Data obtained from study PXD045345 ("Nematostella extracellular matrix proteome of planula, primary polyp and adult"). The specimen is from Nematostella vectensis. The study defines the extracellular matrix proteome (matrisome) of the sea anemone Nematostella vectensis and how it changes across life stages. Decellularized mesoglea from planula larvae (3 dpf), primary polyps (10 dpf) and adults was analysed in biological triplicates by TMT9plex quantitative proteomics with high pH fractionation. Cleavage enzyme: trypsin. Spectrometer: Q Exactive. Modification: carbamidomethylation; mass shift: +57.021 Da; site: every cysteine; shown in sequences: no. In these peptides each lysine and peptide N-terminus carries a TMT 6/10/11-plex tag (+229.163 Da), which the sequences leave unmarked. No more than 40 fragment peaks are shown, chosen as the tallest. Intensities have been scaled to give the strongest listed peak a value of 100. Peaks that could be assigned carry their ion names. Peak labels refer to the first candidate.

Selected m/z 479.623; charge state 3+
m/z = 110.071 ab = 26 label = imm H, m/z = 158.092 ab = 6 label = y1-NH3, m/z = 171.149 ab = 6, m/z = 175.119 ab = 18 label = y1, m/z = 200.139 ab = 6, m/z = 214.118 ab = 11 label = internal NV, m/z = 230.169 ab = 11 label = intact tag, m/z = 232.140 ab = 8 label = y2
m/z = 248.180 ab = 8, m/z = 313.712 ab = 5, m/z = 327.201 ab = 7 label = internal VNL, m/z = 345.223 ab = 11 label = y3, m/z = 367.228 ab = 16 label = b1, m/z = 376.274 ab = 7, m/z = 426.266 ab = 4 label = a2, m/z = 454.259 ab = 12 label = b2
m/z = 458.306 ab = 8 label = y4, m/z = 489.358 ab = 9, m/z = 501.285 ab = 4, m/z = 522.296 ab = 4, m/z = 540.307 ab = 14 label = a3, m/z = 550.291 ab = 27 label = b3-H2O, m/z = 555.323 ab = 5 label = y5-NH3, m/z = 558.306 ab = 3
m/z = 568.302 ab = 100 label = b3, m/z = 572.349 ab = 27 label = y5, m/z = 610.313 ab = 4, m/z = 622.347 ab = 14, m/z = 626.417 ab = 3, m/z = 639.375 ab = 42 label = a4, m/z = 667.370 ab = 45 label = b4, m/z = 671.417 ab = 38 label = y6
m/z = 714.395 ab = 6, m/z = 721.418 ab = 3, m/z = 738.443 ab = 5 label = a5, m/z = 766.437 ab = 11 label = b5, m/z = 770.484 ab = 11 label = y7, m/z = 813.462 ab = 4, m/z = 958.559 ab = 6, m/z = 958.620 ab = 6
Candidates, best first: {"HSNVVVNLIGR": "high"}
PTMs: only the fixed ones
Elemental formula: C60[13C]4H110N19[15N]O17
Theoretical neutral mass: 1435.8462 Da
Explained intensity: 83%
Backbone bonds with an ion: 10 of 10
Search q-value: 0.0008
Protein: NADH dehydrogenase [ubiquinone] 1 alpha subcomplex subunit 9, mitochondrial (NEMVEDRAFT_v1g246453, A7SNV3)
Organism: Nematostella vectensis
Measured neutral mass: 1435.847 Da